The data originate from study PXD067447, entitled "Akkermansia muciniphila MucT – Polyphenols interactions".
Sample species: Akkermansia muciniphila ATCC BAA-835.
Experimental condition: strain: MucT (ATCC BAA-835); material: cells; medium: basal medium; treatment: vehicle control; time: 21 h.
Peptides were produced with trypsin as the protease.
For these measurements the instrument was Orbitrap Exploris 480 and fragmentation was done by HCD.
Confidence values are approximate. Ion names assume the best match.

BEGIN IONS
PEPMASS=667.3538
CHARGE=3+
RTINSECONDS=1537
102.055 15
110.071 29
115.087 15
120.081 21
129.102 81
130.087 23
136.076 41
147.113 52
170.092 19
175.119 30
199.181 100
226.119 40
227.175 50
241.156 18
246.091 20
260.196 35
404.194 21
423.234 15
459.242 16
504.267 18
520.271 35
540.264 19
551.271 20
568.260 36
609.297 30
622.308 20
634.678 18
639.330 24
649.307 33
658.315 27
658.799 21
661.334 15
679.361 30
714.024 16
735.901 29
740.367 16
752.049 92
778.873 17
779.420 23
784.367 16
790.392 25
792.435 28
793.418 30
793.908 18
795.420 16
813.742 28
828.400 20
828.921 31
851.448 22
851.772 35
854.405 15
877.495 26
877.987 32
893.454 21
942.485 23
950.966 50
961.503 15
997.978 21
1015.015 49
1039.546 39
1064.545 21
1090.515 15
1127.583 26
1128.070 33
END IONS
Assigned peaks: no ion series assigned
Call: unknown
Precursor neutral mass: 1999.040 Da